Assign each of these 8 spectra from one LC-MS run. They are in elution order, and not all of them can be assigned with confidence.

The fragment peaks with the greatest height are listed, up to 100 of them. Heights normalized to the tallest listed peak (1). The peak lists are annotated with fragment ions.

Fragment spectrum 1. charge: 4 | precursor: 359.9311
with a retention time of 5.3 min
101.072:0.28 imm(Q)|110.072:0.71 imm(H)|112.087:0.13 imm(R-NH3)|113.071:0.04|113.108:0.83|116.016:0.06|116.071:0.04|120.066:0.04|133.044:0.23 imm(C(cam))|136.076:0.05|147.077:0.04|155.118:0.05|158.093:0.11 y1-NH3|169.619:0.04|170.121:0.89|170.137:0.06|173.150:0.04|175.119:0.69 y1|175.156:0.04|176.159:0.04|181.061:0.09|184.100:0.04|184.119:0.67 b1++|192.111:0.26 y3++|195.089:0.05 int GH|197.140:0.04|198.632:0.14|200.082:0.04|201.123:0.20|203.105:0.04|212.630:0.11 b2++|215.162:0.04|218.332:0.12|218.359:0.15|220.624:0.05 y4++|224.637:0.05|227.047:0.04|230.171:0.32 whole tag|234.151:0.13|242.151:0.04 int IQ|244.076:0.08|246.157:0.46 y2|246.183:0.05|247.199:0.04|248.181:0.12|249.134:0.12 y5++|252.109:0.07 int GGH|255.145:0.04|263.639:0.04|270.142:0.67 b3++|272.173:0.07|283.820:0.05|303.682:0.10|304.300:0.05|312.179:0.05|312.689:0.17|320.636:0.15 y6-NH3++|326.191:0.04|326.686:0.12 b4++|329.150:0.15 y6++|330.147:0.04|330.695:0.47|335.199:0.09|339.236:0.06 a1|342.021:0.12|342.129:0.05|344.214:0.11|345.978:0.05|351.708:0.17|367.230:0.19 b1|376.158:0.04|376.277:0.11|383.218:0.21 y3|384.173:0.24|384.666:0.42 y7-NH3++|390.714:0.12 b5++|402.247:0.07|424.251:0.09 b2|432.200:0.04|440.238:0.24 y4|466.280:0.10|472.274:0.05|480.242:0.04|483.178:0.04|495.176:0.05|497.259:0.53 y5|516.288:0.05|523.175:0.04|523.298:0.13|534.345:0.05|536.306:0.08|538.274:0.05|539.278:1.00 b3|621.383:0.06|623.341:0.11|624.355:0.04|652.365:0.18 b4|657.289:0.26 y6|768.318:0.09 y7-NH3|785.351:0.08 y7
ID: (+229.16)-HGDIQC(+57.02)GGHAR (confidence 0.99)
Molecular formula: C55[13C]4H94N21[15N]O18S | Calculated mass: 1435.6942 Da | Protein's organism: Rattus norvegicus | Precursor neutral mass: 1435.695 Da | Specificity: one end was not made by the enzyme

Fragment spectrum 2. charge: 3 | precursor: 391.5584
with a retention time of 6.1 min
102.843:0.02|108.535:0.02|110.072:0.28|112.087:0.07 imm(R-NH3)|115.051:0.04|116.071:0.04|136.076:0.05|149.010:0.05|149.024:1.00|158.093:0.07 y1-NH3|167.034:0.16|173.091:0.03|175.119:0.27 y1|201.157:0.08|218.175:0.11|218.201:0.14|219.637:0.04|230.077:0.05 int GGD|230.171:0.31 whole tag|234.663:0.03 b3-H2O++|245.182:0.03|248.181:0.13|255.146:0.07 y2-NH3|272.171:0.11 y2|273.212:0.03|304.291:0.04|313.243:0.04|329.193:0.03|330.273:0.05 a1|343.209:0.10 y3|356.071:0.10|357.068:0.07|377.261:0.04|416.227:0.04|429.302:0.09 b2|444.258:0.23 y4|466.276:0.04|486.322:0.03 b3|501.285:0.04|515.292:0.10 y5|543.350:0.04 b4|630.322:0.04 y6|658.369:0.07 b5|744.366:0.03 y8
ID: K(+229.16)AGGDATAPR (confidence 0.75); or (+229.16)-KAGGDATAPR (confidence 0.25)
The fragments leave the site open.
Precursor neutral mass: 1171.653 Da

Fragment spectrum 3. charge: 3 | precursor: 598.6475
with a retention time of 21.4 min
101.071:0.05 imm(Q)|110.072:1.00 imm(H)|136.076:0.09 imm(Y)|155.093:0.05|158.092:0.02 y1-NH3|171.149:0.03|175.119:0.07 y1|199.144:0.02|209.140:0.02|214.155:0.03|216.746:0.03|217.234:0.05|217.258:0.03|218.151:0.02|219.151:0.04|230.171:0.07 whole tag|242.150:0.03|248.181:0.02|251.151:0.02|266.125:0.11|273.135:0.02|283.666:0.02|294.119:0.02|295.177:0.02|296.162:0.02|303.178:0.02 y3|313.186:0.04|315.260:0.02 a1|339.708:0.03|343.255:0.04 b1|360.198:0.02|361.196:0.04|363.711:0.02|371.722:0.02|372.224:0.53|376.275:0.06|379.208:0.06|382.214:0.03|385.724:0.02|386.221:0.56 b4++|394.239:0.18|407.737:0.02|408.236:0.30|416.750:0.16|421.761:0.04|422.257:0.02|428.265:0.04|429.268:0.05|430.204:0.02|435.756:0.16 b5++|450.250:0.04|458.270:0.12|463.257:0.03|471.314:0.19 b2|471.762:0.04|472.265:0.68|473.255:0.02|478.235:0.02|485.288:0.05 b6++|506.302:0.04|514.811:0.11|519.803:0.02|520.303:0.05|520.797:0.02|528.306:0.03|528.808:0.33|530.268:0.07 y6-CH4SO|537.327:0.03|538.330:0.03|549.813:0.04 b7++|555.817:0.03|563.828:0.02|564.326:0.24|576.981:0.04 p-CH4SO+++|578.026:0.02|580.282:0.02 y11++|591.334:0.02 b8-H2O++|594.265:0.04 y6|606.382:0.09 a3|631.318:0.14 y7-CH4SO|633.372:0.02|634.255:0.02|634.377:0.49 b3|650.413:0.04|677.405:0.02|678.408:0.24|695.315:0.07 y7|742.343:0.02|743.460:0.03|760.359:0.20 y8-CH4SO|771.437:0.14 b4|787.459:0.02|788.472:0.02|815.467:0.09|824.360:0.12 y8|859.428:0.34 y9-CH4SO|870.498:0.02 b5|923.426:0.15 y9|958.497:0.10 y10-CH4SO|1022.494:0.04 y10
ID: (+229.16)-IQYHVVETGSM(+15.99)GAR isolated at M+1 (confidence 0.99)
Molecular formula: C74[13C]4H126N21[15N]O24S | Calculated mass: 1791.9141 Da | Protein's organism: Rattus norvegicus | Precursor neutral mass: 1792.921 Da (M+1 peak)

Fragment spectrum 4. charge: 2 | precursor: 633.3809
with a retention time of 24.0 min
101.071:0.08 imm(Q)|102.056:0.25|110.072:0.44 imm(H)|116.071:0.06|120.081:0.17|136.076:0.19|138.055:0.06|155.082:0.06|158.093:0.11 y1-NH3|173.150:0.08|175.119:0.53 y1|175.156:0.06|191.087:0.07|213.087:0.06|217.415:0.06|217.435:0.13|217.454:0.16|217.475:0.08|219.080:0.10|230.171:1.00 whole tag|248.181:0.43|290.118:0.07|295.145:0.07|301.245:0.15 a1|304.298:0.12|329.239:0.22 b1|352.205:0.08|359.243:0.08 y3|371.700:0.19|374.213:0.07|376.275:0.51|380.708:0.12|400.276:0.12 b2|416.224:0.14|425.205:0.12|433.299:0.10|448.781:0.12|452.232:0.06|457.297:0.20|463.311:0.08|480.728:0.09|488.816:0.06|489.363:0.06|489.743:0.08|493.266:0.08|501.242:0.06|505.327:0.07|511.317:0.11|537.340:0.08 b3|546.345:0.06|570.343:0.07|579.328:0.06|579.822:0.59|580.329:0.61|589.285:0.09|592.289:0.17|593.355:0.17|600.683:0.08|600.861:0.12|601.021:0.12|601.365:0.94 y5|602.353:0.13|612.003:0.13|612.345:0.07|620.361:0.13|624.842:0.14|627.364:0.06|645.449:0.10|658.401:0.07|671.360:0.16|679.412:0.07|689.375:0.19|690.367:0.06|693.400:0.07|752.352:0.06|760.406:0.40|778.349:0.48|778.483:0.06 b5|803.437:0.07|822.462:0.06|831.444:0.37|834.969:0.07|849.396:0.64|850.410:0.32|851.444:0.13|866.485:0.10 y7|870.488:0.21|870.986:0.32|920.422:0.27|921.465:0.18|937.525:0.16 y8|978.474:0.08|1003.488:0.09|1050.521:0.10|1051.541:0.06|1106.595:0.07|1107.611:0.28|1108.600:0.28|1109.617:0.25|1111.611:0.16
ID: (+229.16)-VAHQLQ(+0.98)ALR (confidence 0.98)
Molecular formula: C53[13C]4H97N16[15N]O15 | Calculated mass: 1264.7455 Da | Protein's organism: Rattus norvegicus | Precursor neutral mass: 1264.747 Da

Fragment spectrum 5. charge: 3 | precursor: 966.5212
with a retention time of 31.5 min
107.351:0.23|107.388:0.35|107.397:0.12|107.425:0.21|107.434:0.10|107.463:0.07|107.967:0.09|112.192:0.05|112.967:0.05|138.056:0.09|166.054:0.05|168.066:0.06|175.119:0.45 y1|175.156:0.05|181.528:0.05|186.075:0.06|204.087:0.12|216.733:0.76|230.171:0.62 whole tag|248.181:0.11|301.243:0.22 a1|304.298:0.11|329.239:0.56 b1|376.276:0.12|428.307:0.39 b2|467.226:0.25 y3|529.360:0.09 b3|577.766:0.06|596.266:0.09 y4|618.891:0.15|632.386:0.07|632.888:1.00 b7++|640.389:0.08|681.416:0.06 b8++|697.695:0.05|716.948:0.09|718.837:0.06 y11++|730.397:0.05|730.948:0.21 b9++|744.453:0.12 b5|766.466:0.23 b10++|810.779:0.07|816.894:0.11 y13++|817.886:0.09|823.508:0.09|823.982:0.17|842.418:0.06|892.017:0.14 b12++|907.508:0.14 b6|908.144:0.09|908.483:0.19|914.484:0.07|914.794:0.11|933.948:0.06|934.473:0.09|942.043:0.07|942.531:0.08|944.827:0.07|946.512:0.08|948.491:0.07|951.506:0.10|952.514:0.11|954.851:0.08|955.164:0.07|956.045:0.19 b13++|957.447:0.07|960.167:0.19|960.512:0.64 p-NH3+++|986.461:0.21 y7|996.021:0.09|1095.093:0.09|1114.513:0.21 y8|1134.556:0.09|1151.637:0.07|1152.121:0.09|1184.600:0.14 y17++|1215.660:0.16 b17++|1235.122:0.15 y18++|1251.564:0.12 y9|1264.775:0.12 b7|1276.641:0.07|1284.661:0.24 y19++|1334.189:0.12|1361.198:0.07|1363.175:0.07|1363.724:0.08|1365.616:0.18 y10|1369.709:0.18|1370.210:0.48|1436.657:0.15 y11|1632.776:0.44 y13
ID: (+229.16)-VVTTNYK(+229.16)PVANHQYNIEYER isolated at M+1 (confidence 0.99)
Molecular formula: C125[13C]8H204N32[15N]2O38 | Calculated mass: 2895.5285 Da | Protein's organism: Rattus norvegicus | Precursor neutral mass: 2896.542 Da (M+1 peak)

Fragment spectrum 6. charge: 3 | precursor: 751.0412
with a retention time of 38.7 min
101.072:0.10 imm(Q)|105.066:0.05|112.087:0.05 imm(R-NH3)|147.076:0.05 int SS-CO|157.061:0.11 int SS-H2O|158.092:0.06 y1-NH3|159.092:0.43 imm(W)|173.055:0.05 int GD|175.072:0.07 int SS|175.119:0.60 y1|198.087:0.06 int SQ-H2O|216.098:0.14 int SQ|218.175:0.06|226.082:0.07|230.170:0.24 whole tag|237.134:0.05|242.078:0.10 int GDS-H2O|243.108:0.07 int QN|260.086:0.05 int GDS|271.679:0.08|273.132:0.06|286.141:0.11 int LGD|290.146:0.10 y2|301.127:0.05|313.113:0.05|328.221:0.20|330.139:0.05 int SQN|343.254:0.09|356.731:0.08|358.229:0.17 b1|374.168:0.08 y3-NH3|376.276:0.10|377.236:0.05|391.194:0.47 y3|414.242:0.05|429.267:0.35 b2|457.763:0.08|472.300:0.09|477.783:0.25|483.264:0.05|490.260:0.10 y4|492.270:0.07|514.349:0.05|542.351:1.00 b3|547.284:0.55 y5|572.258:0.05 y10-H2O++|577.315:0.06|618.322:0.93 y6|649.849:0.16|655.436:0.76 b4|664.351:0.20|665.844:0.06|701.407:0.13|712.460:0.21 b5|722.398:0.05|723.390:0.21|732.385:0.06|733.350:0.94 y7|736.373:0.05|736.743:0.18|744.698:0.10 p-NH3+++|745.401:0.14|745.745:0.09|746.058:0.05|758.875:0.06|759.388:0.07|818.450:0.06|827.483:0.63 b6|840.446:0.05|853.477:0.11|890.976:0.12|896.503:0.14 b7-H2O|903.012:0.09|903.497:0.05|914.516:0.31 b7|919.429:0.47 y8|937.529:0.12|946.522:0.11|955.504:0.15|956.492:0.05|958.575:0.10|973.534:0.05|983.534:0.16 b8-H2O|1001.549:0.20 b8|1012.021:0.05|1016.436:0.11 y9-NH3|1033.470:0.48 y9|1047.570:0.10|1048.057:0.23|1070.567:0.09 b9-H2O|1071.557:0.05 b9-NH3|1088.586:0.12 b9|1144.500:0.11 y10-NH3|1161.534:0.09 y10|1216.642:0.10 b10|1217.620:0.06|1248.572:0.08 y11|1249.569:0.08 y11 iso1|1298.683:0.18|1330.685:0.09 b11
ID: (+229.16)-QALLGDSSSQNWDAGVTDR isolated at M+2 (confidence 0.99)
Molecular formula: C91[13C]4H150N27[15N]O35 | Calculated mass: 2248.0923 Da | Protein's organism: Rattus norvegicus | Precursor neutral mass: 2250.102 Da (M+2 peak)

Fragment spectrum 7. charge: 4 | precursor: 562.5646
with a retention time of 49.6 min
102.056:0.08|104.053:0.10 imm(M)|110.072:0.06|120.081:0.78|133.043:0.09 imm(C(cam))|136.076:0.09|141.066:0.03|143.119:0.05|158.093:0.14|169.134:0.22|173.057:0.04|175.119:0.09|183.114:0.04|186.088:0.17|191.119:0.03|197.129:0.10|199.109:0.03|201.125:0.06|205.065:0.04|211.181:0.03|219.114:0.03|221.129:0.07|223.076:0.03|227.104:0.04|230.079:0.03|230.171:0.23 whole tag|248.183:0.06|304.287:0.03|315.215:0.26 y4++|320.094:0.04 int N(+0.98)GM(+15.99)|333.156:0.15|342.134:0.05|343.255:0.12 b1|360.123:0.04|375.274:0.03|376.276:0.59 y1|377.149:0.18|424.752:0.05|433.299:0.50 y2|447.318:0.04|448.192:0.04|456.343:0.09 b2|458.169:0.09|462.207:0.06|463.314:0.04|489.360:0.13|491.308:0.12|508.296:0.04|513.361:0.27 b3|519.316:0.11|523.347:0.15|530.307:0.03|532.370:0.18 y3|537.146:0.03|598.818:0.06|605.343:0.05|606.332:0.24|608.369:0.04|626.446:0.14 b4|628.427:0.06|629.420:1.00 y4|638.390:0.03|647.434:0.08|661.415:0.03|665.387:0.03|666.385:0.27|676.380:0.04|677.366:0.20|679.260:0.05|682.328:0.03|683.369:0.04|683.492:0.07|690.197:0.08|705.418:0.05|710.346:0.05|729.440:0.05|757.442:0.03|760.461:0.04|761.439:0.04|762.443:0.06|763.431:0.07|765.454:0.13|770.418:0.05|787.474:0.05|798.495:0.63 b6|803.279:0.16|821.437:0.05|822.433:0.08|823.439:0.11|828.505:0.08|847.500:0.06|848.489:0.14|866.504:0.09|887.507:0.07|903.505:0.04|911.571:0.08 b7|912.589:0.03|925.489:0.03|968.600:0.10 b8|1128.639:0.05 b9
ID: (+229.16)-ILGLGDLGC(+57.02)N(+0.98)GM(+15.99)GIPVGK(+229.16) isolated at M+1 (confidence 0.90)
Molecular formula: C92[13C]8H170N22[15N]2O29S2 | Calculated mass: 2245.2216 Da | Protein's organism: Rattus norvegicus | Precursor neutral mass: 2246.229 Da (M+1 peak)

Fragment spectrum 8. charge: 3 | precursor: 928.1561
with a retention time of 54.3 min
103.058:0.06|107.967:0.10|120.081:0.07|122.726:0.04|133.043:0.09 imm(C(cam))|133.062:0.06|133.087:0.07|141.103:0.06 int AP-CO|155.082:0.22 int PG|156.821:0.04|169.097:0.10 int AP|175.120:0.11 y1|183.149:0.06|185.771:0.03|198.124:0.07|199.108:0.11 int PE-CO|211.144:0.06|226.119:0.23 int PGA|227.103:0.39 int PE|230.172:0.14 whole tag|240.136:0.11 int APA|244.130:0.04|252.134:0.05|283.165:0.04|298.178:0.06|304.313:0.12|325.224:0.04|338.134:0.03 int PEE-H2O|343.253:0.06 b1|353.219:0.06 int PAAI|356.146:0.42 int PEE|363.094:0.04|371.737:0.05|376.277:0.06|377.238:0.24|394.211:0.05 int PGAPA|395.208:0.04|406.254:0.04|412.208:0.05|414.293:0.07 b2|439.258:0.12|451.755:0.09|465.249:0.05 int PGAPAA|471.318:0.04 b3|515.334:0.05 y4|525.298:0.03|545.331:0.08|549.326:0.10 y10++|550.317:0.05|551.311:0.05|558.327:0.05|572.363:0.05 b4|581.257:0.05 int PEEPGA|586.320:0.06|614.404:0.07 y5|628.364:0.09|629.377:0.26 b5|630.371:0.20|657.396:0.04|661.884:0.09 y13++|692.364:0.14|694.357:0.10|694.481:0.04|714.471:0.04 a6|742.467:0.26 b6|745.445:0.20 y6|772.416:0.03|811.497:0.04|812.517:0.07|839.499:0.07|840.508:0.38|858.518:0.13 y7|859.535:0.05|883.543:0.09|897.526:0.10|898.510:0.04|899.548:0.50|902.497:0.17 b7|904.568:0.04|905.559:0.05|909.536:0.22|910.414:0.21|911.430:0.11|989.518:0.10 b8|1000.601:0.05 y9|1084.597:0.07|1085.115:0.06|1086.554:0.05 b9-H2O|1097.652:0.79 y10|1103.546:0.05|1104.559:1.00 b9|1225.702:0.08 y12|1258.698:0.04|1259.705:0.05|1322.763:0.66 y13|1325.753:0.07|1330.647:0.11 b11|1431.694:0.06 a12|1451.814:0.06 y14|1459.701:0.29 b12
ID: (+229.16)-LAGTGLC(+57.02)SDPEEPGAPAAIMVNLLR isolated at M+1 (confidence 0.99)
Molecular formula: C117[13C]4H202N31[15N]O38S2 | Calculated mass: 2780.4404 Da | Protein's organism: Rattus norvegicus | Precursor neutral mass: 2781.446 Da (M+1 peak)

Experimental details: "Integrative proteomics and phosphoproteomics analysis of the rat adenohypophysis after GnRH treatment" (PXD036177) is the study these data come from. Sample from Rattus norvegicus. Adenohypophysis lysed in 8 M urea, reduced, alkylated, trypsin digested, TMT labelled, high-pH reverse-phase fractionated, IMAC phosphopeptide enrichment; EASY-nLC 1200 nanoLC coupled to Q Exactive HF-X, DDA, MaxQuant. Sample details: material: adenohypophysis; multiplexed conditions: negative control and GnRH (gonadorelin) treated. The peptides come from proteins digested with trypsin. The fragments were produced by HCD.